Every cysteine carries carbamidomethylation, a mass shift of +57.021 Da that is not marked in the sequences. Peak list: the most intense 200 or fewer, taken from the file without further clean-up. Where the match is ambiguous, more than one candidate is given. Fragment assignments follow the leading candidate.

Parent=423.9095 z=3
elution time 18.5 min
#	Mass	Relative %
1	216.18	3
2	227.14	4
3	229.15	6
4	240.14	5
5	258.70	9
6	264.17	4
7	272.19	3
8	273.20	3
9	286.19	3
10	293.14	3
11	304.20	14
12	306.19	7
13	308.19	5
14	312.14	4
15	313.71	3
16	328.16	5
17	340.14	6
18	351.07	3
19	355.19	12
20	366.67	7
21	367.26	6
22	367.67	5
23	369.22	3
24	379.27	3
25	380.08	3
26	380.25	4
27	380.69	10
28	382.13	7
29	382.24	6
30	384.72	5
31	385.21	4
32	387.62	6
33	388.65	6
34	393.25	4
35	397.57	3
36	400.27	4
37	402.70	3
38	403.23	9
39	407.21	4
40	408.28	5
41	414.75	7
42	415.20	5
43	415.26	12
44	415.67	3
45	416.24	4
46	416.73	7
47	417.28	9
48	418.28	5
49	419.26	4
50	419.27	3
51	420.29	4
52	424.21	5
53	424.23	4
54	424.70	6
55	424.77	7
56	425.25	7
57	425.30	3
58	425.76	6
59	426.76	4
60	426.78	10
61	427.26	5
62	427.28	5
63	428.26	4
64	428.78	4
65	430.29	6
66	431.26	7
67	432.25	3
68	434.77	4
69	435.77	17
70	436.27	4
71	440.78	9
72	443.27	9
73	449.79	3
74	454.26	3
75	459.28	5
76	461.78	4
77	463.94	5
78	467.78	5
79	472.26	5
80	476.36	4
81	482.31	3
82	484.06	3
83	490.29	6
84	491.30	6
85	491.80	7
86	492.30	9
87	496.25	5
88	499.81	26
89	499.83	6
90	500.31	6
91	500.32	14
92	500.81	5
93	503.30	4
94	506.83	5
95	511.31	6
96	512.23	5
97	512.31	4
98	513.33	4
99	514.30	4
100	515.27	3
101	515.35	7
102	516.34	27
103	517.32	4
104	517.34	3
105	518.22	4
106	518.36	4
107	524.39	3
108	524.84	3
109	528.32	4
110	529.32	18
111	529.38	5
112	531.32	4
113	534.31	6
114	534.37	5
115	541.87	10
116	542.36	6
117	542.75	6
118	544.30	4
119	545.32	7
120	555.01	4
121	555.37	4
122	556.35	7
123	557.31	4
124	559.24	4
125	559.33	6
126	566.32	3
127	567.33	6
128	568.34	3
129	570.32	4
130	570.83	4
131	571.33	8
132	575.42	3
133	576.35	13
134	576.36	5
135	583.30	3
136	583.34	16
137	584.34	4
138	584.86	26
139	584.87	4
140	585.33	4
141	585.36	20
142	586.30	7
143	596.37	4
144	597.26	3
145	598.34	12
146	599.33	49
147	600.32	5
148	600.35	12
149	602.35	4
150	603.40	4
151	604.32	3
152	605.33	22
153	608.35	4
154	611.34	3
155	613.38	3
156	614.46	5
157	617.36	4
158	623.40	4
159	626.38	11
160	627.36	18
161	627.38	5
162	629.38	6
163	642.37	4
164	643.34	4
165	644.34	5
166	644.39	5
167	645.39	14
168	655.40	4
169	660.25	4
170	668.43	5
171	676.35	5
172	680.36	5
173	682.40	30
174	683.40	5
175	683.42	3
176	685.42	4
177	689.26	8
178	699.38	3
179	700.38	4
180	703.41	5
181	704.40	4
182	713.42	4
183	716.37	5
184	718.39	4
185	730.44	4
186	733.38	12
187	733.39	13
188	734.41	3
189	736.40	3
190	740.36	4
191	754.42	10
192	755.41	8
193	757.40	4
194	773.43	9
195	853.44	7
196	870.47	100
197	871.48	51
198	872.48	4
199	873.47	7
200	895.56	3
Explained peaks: 417.28 y3 +ERL, 516.34 y4 +V, 258.70 y4^2, 773.43 y6 +EQ, 870.47 y7 +P, 435.77 y7^2, 499.81 y8^2 +K, 584.86 y10^2 +GL, 626.38 b6, 754.42 b7 +Q, 517.32 y4 iso1, 871.48 y7 iso1
Proposed peptide: TGLKPEQVERL
How sure: 0.99
Not ruled out: none
PTMs: none
Molecular formula: C55H96N16O18
Bond coverage: 7 of 10
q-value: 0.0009
Source protein: Aspartate aminotransferase, mitochondrial (GOT2, P00505)
Precursor neutral mass: 1268.707 Da

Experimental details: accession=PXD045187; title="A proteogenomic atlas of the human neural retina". The sample was prepared from Homo sapiens. Sample conditions: material: neural retina; clinical group: healthy (no visual impairment). Proteins were cut into peptides with chymotrypsin. Source instrument: timsTOF Pro 2. Fragments were measured at unit resolution, so match them within 0.5 m/z.